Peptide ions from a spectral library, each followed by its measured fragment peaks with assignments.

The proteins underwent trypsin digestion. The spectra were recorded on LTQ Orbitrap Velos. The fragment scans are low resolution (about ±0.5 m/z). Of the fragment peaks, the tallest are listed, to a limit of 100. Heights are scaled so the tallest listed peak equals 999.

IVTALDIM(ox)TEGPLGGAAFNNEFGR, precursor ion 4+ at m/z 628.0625
213.09 163 b2
368.82 146
379.22 407 y3
388.27 113
433.75 143
437.21 180
442.34 330 y7 2+
451.01 127
469.57 112
477.85 189
490.82 141
498.30 401 b5
499.36 112 b5 13C
500.41 138
501.38 146
508.24 262 y4
513.13 145
514.13 133
531.34 116
536.99 242
541.87 241
543.15 235
544.00 191
552.54 214
556.52 114
561.52 108
562.52 119
570.45 379 y11 2+
571.59 150
580.70 143
581.60 129
583.08 210
584.18 157
586.30 177
595.45 172
597.56 126
605.21 205 y5-NH3
606.25 373
607.47 152
609.48 271
610.38 290
611.27 192
612.22 130
613.28 336 b6
614.69 515
615.66 340
616.61 171
618.48 149
619.46 121
622.28 239 y5
663.44 155
671.46 129
675.19 386 y13 2+
675.97 356
685.98 129 b13 2+
690.30 116
695.54 128
699.07 233
703.96 999 y14 2+
705.06 341
705.97 113
708.06 150
714.57 162 b14 2+
715.38 157
716.54 122
719.33 125 y6-NH3
726.42 289 b7
733.65 116
736.36 607 y6
737.34 220 y6 13C
738.52 165
748.68 136
755.13 475
759.60 128
760.54 540
761.31 323
766.60 177
768.53 278 y15 2+
769.50 368 b16-H2O 2+
770.54 148
778.52 160 b16 2+
779.78 168
780.56 121
795.76 109
805.04 369 b17-H2O 2+
805.95 108
813.74 168
814.73 136
819.02 533 y16 2+
820.02 157
866.24 194
867.45 188
873.39 161 b8
883.40 532 y7
884.38 276 y7 13C
885.41 108
900.50 222
901.50 153
954.36 112 y8
1160.53 108 b11
Probability correct: 99%